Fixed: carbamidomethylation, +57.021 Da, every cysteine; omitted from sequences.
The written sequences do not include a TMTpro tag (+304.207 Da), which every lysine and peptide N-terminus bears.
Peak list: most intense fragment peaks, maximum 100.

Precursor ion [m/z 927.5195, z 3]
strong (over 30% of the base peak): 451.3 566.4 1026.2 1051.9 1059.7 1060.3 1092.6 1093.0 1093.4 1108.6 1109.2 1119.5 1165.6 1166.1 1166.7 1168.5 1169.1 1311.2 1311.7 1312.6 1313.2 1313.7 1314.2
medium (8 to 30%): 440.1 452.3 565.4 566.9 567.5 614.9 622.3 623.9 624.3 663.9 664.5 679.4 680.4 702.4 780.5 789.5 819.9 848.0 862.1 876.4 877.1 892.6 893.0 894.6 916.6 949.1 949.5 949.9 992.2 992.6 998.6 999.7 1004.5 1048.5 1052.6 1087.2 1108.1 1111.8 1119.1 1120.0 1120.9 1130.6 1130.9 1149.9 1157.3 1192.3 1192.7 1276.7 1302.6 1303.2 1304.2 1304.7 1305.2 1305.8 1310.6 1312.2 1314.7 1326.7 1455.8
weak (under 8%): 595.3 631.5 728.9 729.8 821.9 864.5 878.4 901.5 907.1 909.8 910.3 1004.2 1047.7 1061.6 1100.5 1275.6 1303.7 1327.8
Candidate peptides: {"FLNPTGNYNESQIKDK": "99%"}
Modifications: only the fixed ones
Share of listed intensity explained: 18%
Source protein: Oligopeptide ABC transporter, periplasmic oligopeptide-binding protein OppA (KY5_5630, A0A291QGG7)
Location: 496-511
Taxon: Streptomyces formicae
Measured neutral mass: 2779.537 Da
Annotation: 451.3 [y(1)], 566.4 [y(2)], 998.6 [y(3)], 1111.8 [y(4)], 1326.7 [y(6)], 1455.8 [y(7)], 1051.9 [y(13)^2], 565.4 [b(2)], 679.4 [b(3)], 1048.5 [b(7)], 1108.1 [b(14)^2], 1166.1 [b(15)^2], 916.6 [b(6)-H2O], 999.7 [y(3) isotope], 1327.8 [y(6) isotope]

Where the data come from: This one is from Streptomyces formicae. Recorded for this sample: material: whole-cell biomass; medium: SFM agar; time: 5 days growth. The enzyme used for digestion was trypsin. How were the spectra acquired? On Orbitrap Eclipse, using CID. Fragment masses are of low resolution, good to about 0.5 m/z.